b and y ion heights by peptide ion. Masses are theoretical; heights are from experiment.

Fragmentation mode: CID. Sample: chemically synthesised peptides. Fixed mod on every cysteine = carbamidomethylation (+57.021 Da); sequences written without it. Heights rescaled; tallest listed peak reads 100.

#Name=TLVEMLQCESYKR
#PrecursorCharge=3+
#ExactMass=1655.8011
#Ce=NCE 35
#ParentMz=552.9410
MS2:
(175.119,1) (y1),(215.139,55) (b2),(277.158,1) (y4²⁺),(303.214,1) (y2),(314.207,13) (b3),(341.680,1) (y5²⁺),(421.695,4) (y6²⁺),(443.250,6) (b4),(466.277,1) (y3),(485.724,11) (y7²⁺),
(542.266,23) (y8²⁺),(553.309,1) (y4),(574.291,3) (b5),(607.786,25) (y9²⁺),(672.308,100) (y10²⁺),(682.352,1) (y5),(687.375,3) (b6),(741.852,1) (b12²⁺),(778.384,11) (y12²⁺),(815.433,1) (b7),
(842.383,2) (y6),(970.441,1) (y7),(975.464,1) (b8),(1083.525,1) (y8),(1104.506,1) (b9),(1191.538,1) (b10),(1343.608,1) (y10)
$$$$

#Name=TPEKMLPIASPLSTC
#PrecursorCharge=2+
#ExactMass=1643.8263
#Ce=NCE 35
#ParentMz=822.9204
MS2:
(280.096,5) (y2),(328.150,1) (b3),(367.128,6) (y3),(399.215,2) (b7²⁺),(456.245,5) (b4),(480.212,1) (y4),(491.276,1) (b9²⁺),(534.792,1) (b10²⁺),(577.265,54) (y5),(583.318,2) (b11²⁺),
(587.286,7) (b5),(639.860,2) (b12²⁺),(659.349,2) (y12²⁺),(664.297,45) (y6),(683.376,5) (b13²⁺),(700.370,93) (b6),(723.870,2) (y13²⁺),(733.900,15) (b14²⁺),(735.334,15) (y7),(772.397,6) (y14²⁺),
(797.423,3) (b7),(848.418,2) (y8),(910.507,34) (b8),(945.471,100) (y9),(981.544,54) (b9),(1058.555,7) (y10),(1068.576,54) (b10),(1165.629,1) (b11),(1189.596,3) (y11),(1278.713,17) (b12),
(1317.691,3) (y12),(1365.745,7) (b13),(1446.733,1) (y13),(1466.792,4) (b14)
$$$$

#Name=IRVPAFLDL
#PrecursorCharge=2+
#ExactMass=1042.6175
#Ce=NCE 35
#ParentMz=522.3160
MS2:
(247.129,25) (y2),(269.179,1) (b5²⁺),(270.192,4) (b2),(342.713,2) (b6²⁺),(360.213,8) (y3),(369.261,11) (b3),(399.255,14) (b7²⁺),(456.769,100) (b8²⁺),(465.774,2) (y8²⁺),(466.314,1) (b4),
(507.281,10) (y4),(537.351,7) (b5),(578.318,1) (y5),(675.371,9) (y6),(684.419,19) (b6),(774.440,5) (y7),(797.503,52) (b7),(912.530,21) (b8),(930.541,1) (y8)
$$$$

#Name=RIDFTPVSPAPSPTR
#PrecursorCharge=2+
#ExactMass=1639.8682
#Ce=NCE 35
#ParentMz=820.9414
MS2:
(270.192,2) (b2),(276.167,1) (y2),(373.219,2) (y3),(385.219,50) (b3),(415.232,1) (b7²⁺),(456.251,1) (y9²⁺),(458.748,1) (b8²⁺),(460.251,1) (y4),(532.288,6) (b4),(555.301,1) (y11²⁺),
(557.304,5) (y5),(591.319,1) (b11²⁺),(628.341,3) (y6),(633.336,9) (b5),(683.362,2) (b13²⁺),(686.349,1) (y13²⁺),(725.394,10) (y7),(730.388,1) (b6),(742.891,1) (y14²⁺),(812.426,86) (y8),
(829.457,3) (b7),(911.495,2) (y9),(916.489,11) (b8),(1008.547,26) (y10),(1013.541,1) (b9),(1084.579,18) (b10),(1109.595,13) (y11),(1181.631,1) (b11),(1256.663,100) (y12),(1268.663,8) (b12),
(1365.716,1) (b13),(1371.690,10) (y13),(1466.764,5) (b14),(1484.774,11) (y14)
$$$$

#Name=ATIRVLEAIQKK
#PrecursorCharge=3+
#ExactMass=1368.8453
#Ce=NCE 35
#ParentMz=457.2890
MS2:
(138.108,1) (y2²⁺),(147.113,4) (y1),(173.092,8) (b2),(202.137,7) (y3²⁺),(221.642,1) (b4²⁺),(258.679,8) (y4²⁺),(271.176,3) (b5²⁺),(275.208,3) (y2),(286.176,1) (b3),(294.197,46) (y5²⁺),
(358.719,6) (y6²⁺),(392.240,8) (b7²⁺),(403.266,20) (y3),(415.261,4) (y7²⁺),(427.758,17) (b8²⁺),(442.277,14) (b4),(464.795,1) (y8²⁺),(484.300,1) (b9²⁺),(516.350,24) (y4),(541.346,16) (b5),
(542.846,19) (y9²⁺),(587.388,36) (y5),(599.388,100) (y10²⁺),(612.377,6) (b11²⁺),(649.911,51) (y11²⁺),(654.430,30) (b6),(716.430,26) (y6),(783.472,27) (b7),(829.514,1) (y7),(854.509,13) (b8),
(928.583,1) (y8),(967.594,2) (b9),(1095.652,3) (b10)
$$$$

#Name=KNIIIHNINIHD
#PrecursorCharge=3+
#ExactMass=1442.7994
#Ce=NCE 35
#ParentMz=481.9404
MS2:
(136.055,1) (y2²⁺),(235.160,1) (b4²⁺),(243.145,2) (b2),(271.104,11) (y2),(291.702,1) (b5²⁺),(306.161,1) (y5²⁺),(356.229,1) (b3),(360.232,13) (b6²⁺),(363.182,1) (y6²⁺),(384.188,4) (y3),
(417.253,19) (b7²⁺),(431.712,2) (y7²⁺),(469.313,6) (b4),(473.795,6) (b8²⁺),(488.254,5) (y8²⁺),(498.231,11) (y4),(530.817,14) (b9²⁺),(544.796,11) (y9²⁺),(582.397,16) (b5),(587.359,43) (b10²⁺),
(601.338,19) (y10²⁺),(611.315,15) (y5),(655.888,57) (b11²⁺),(658.359,100) (y11²⁺),(719.456,2) (b6),(725.358,23) (y6),(833.499,1) (b7),(862.417,6) (y7),(946.583,1) (b8),(975.501,3) (y8),
(1060.626,1) (b9),(1088.585,1) (y9),(1173.710,1) (b10)
$$$$